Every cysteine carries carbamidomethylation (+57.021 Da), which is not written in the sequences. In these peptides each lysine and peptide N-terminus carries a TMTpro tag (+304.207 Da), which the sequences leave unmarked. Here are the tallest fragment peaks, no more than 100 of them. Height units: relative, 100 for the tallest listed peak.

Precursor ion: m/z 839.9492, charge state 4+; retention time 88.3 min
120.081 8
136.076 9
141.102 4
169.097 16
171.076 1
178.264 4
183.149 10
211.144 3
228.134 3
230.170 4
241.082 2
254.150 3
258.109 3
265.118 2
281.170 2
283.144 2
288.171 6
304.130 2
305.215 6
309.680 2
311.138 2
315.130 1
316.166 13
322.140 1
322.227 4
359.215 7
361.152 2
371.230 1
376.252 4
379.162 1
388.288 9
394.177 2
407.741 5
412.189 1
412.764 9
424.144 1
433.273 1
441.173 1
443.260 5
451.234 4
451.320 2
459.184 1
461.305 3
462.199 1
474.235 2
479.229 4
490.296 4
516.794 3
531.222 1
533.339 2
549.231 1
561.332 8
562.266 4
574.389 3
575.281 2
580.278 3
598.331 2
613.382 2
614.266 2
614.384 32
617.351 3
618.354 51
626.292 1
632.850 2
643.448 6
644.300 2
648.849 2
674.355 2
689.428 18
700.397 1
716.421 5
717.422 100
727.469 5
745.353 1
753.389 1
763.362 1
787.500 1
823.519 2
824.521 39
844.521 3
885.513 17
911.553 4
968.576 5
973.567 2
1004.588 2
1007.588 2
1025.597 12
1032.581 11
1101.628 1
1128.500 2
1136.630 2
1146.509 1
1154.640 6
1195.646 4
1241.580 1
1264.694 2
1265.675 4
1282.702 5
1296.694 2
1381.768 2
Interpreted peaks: {"120.081": "immonium F", "136.076": "immonium Y", "141.102": "int. PA-CO", "169.097": "int. PA", "183.149": "int. PI-CO", "211.144": "int. PI", "228.134": "int. VQ", "254.150": "int. GVP", "258.109": "int. QE", "265.118": "int. YT", "283.144": "int. FY-CO", "304.130": "int. TGY-H2O", "305.215": "cleaved tag", "311.138": "int. FY", "315.130": "int. QEG", "316.166": "int. PAF", "322.140": "int. TGY", "371.230": "int. GTLV", "376.252": "b1", "379.162": "int. TGYG", "394.177": "int. FYT-H2O", "412.189": "int. FYT", "412.764": "y4 2+", "433.273": "b2", "479.229": "int. PAFY", "490.296": "b3", "533.339": "a4", "561.332": "b4", "580.278": "int. PAFYT", "614.384": "y2", "618.354": "b5", "632.850": "y9-H2O 2+", "643.448": "int. PIK", "689.428": "a6", "717.422": "b6", "727.469": "y3", "824.521": "y4", "885.513": "b8", "911.553": "y5", "968.576": "y6", "1004.588": "a9", "1007.588": "y7-H2O", "1025.597": "y7", "1032.581": "b9", "1136.630": "y8-H2O", "1154.640": "y8", "1195.646": "b10", "1264.694": "y9-H2O", "1265.675": "y9-NH3", "1282.702": "y9", "1296.694": "b11", "1381.768": "y10"}
Top candidate: AGGAGVPAFYTSTGYGTLVQEGGSPIKY
Confidence: confident, 99%
Mods: only the fixed ones
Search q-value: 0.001
Protein's organism: Mus musculus
Neutral mass: 3355.768 Da
Specificity: one end was not made by the enzyme

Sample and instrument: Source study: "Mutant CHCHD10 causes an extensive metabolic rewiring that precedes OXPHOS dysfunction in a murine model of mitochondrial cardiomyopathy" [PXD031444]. Species of origin: Mus musculus. Experimental condition: material: heart. Enzyme: trypsin. Instrument: Orbitrap Fusion Lumos; fragmentation: HCD.